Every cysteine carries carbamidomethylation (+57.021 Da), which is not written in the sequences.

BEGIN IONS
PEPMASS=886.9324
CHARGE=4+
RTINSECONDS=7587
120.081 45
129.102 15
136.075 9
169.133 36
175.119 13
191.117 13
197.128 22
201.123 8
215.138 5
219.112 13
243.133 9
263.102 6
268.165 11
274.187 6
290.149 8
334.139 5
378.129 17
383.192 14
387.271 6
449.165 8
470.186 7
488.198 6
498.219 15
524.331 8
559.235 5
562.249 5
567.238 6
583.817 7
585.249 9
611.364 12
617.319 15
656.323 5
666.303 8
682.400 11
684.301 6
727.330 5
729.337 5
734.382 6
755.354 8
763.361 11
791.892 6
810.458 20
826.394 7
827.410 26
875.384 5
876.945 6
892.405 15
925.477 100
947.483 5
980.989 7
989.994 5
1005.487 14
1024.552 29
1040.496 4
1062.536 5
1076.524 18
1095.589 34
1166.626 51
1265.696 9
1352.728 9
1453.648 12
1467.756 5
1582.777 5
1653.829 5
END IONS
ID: YKEDNIELAFDDLEPVADDSVAAVDQASHLVR
Estimated probability: 98%
Alternatives: -
Modified residues: none
Chemical formula: C154H238N40O56
What each peak is: 925.477 -> y8, 1166.626 -> y11, 120.081 -> immonium F, 169.133 -> int PV-CO, 1095.589 -> y10, 1024.552 -> y9, 827.410 -> y16^2+, 197.128 -> int PV, 810.458 -> y7, 1076.524 -> b9, 378.129 -> int FDD, 498.219 -> int PVADD, 617.319 -> y18^3+, 892.405 -> b7, 383.192 -> int PVAD, 1005.487 -> b8, 175.119 -> y1, 219.112 -> int AF, 191.117 -> int AF-CO, 1453.648 -> b12, 611.364 -> y5, 682.400 -> y6, 268.165 -> int PVA, 763.361 -> b6, 1265.696 -> y12, 243.133 -> int IE, 136.075 -> immonium Y, 1352.728 -> y13, 585.249 -> int PVADDS, 449.165 -> int AFDD, 524.331 -> y4, 583.817 -> y11^2+, 980.989 -> y19-H2O^2+, 387.271 -> y3, 791.892 -> y15^2+, 876.945 -> y17^2+, 274.187 -> y2, 263.102 -> int FD, 734.382 -> y14^2+, 215.138 -> int IE-CO, 1653.829 -> y16, 727.330 -> b12^2+, 989.994 -> y19^2+, 334.139 -> int AFD, 1467.756 -> y14, 1582.777 -> y15, 875.384 -> b7-NH3

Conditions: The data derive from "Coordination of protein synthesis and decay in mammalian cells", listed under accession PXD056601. Sample organism: Mus musculus. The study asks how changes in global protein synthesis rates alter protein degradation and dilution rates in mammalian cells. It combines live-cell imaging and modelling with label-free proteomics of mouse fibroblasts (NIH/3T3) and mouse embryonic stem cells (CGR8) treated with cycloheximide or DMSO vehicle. The proteins had been digested by trypsin. Peptides were fragmented with HCD and the spectra were recorded on Orbitrap Exploris 480.